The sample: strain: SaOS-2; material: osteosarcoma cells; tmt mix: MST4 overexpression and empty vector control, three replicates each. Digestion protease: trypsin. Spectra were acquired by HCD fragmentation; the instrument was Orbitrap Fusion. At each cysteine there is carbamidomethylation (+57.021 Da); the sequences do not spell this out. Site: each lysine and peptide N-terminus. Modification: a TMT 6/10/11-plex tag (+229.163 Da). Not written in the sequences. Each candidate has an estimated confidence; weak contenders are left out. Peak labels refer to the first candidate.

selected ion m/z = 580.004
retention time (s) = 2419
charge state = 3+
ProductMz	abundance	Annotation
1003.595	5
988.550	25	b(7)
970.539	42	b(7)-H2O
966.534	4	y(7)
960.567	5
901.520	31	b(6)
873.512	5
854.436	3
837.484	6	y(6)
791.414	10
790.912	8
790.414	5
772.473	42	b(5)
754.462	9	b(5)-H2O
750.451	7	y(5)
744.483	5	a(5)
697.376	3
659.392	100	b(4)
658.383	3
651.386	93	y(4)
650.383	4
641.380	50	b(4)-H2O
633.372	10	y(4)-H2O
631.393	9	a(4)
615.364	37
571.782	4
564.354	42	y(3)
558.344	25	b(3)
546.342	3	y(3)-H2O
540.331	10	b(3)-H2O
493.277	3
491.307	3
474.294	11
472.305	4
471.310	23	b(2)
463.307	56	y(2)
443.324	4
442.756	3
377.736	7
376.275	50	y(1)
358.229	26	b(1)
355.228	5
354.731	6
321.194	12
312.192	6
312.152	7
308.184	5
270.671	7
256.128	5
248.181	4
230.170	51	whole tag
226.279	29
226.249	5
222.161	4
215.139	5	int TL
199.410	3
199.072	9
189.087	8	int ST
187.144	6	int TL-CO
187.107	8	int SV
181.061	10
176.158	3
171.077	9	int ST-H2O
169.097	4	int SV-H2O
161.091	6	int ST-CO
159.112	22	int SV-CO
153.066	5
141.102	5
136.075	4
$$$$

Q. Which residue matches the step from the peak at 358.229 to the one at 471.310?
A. They sit 113.081 apart, and that matches leucine or isoleucine (L/I) (residue mass 113.084).

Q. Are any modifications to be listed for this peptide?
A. No, there is none to report.

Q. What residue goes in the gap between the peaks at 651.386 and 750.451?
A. The match is valine (V): gap 99.065, residue mass 99.068.

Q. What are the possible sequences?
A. {"QISTLESVSTSK": "99%"}

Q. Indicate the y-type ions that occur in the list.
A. y1, y2, y3, y4, y5, y6 and y7.

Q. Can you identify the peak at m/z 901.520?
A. m/z 901.520 is assigned as b(6), that is, the first 6 residues (QISTLE), charge 1+.

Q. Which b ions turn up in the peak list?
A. b1, b2, b3, b4, b5, b6 and b7.

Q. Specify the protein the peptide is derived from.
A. E3 UFM1-protein ligase 1 (UFL1, O94874), residues 403 to 414.